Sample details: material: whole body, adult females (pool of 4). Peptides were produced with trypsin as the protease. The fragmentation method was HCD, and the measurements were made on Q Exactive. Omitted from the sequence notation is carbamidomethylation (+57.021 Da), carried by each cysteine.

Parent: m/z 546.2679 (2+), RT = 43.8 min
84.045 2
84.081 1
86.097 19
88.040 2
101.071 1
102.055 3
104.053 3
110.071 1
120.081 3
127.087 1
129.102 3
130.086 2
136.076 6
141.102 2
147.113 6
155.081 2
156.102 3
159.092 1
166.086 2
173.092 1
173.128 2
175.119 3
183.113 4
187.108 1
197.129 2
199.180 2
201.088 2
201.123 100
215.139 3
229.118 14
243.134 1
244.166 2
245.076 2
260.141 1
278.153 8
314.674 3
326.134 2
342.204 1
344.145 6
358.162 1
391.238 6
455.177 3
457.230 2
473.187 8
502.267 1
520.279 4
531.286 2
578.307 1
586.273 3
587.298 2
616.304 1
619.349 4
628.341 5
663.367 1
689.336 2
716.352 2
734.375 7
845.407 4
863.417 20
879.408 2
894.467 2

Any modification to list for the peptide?
No.

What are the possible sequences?
DIEDVEIMK
Est. probability: 0.99

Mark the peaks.
201.123 a2, 863.417 y7, 86.097 immonium L/I, 229.118 b2, 473.187 b4, 278.153 y2, 734.375 y6, 391.238 y3, 147.113 y1, 344.145 internal-EDV, 619.349 y5, 520.279 y4, 845.407 y7-H2O, 455.177 b4-H2O, 104.053 immonium M, 102.055 immonium E, 129.102 y1-H2O, 215.139 internal-IE-CO, 457.230 internal-IEDV, 326.134 internal-EDV-H2O, 84.045 immonium E-H2O, 130.086 y1-NH3, 245.076 internal-ED, 88.040 a1, 84.081 immonium K-NH3, 243.134 internal-IE, 342.204 internal-VEI, 358.162 b3, 502.267 y4-H2O, 260.141 y2-H2O

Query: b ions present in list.
b2, b3 and b4.

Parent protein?
Spectrin beta chain (PSYICH_LOCUS1264, A0A9P0CIG6), residues 876 to 884.